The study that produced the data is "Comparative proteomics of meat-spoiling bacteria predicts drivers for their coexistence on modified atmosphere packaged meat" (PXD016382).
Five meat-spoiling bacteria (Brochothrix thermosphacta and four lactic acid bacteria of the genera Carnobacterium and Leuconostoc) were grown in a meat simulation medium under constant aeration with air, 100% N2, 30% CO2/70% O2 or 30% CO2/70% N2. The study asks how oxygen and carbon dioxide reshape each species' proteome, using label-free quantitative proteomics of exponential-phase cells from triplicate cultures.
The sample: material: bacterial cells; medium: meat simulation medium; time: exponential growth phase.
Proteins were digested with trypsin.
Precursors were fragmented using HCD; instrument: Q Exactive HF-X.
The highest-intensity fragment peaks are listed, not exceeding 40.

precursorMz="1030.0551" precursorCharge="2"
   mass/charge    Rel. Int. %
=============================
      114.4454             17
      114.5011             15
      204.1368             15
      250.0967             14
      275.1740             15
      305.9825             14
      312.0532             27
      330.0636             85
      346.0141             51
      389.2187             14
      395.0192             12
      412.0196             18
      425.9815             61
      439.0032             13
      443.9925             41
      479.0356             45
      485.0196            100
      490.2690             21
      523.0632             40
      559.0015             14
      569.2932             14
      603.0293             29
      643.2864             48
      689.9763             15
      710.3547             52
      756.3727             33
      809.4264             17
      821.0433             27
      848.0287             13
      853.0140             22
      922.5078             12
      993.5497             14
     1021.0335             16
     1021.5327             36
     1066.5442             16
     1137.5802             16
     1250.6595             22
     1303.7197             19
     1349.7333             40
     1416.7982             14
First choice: RQENDLPNVALVGYTNAGK [fairly confident]
Modified residues: none
Formula: C88H143N27O30
Share of listed intensity explained: 39%
Backbone bonds with an ion: 10 of 18
What each peak is: 204.1368: y2 | 275.1740: y3 | 389.2187: y4 | 490.2690: y5 | 569.2932: b10++ | 643.2864: b5 | 710.3547: y7 | 756.3727: b6 | 809.4264: y8 | 922.5078: y9 | 993.5497: y10 | 1021.0335: parent-H2O++ | 1021.5327: parent-NH3++ | 1066.5442: b9 | 1137.5802: b10 | 1250.6595: b11 | 1303.7197: y13 | 1349.7333: b12 | 1416.7982: y14